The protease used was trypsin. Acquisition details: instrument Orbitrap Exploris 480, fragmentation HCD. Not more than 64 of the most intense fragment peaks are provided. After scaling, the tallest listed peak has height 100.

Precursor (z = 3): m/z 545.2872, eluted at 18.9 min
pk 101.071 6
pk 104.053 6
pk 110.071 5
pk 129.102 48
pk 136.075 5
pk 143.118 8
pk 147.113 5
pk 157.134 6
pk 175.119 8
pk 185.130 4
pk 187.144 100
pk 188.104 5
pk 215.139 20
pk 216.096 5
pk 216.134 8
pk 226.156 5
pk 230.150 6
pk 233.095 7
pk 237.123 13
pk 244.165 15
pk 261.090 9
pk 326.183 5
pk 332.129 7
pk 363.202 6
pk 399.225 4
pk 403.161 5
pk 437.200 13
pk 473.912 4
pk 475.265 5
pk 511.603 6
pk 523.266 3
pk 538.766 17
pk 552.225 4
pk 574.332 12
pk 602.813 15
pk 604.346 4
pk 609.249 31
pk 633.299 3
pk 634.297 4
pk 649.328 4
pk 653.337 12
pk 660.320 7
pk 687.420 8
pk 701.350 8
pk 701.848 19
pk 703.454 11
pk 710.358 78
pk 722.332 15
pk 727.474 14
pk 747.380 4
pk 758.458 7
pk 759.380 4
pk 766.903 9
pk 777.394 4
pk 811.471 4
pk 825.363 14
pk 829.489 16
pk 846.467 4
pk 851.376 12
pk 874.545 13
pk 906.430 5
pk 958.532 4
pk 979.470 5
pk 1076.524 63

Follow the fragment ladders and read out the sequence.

The neutral mass is 1632.840 Da for the 3+ precursor at m/z 545.2872.

y ladder from the C-terminus, baseline water + proton = 19.018:
y1 175.119: +156.101 = R
y3 437.200: +262.081 = a gap that may be D + F, or D + M(+15.99), or M + M (this step gives no order)
y4 552.225: +115.025 = D
y5 609.249: +57.024 = G
y6 722.332: +113.083 = L/I
y7 851.376: +129.044 = E
y8 979.470: +128.094 = K
y9 1076.524: +97.054 = P
Spacing between the final y ion and MH+: 557.32 = residues not identified by this step

Reading, N- to C-terminus: {557.32}PKELGD{262.081}R (unresolved stretches are given as masses). L = Leu or Ile.

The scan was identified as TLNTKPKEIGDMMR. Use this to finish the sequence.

557.32 = TLNTK (calculated 557.317)
262.081 = MM (calculated 262.081)
Peptide mass: 1632.833 Da (calculated).

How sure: 99%
Peak assignments:
- imm M, 104.053
- y1, 175.119
- a2, 187.144
- int NT-CO, 188.104
- b2, 215.139
- int NT, 216.096
- int KP, 226.156
- int TK, 230.150
- y3, 437.200
- y12^3+, 473.912
- y13^3+, 511.603
- y9^2+, 538.766
- y4, 552.225
- y10^2+, 602.813
- y5, 609.249
- y11^2+, 653.337
- y12-H2O^2+, 701.350
- y12-NH3^2+, 701.848
- y12^2+, 710.358
- y6, 722.332
- y13^2+, 766.903
- y7, 851.376
- y8, 979.470
- y9, 1076.524